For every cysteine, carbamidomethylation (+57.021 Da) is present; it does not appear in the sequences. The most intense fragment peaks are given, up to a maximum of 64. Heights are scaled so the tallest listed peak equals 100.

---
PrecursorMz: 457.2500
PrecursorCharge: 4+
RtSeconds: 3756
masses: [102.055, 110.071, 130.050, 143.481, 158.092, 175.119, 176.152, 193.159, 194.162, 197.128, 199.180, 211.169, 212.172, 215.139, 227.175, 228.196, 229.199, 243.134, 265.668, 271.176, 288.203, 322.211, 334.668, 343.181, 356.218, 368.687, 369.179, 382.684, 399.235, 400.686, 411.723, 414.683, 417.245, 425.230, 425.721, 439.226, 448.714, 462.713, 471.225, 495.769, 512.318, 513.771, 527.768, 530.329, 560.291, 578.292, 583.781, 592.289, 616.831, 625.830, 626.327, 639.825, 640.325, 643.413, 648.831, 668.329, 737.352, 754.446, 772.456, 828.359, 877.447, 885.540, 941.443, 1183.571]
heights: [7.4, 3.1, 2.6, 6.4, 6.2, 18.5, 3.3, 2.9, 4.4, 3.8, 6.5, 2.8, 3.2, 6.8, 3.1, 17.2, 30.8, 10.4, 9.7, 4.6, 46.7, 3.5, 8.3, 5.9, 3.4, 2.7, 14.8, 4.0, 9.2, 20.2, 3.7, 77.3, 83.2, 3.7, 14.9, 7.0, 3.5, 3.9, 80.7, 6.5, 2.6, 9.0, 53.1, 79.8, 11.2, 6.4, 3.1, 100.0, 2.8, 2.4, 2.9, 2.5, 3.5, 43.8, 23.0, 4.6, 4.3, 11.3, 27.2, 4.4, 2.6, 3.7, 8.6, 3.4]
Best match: HRM[+15.9949]INCLLELLELR
How sure: 99%
Chemical formula: C78H136N24O22S2 | Theoretical neutral mass: 1824.9702 Da | Mass error: +0.4 ppm | Matched intensity: 79% | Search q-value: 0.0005 | Species: Caenorhabditis elegans | Precursor neutral mass: 1824.971 Da | Order not fixed by the main ion series: H1-N5
Peak labels: 102.055 [immonium E]; 110.071 [immonium H]; 158.092 [y1-NH3]; 175.119 [y1]; 199.180 [internal LL-CO]; 215.139 [internal LE-CO]; 227.175 [internal LL]; 243.134 [internal LE]; 265.668 [y4²⁺]; 271.176 [y2-NH3]; 288.203 [y2]; 322.211 [y5²⁺]; 334.668 [b5²⁺]; 356.218 [internal LLE]; 399.235 [y3-H2O]; 414.683 [b6²⁺]; 417.245 [y3]; 462.713 [b7-NH3²⁺]; 471.225 [b7²⁺]; 512.318 [y4-H2O]; 527.768 [b8²⁺]; 530.329 [y4]; 583.781 [b9-NH3²⁺]; 592.289 [b9²⁺]; 639.825 [b10-H2O²⁺]; 640.325 [b10-H2O²⁺ M+1]; 643.413 [y5]; 648.831 [b10²⁺]; 668.329 [b5]; 754.446 [y6-H2O]; 772.456 [y6]; 828.359 [b6]; 877.447 [b7-CH4SO]; 885.540 [y7]; 941.443 [b7]; 1183.571 [b9]

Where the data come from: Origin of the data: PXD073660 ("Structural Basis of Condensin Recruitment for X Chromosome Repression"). The sample is from Caenorhabditis elegans. Sample conditions: treatment: BS3 cross-linking; dose: 0.5 mM BS3; extract: in-gel trypsin digest of cross-linked bands. Cleaved with trypsin. The instrument in this experiment was Orbitrap Ascend.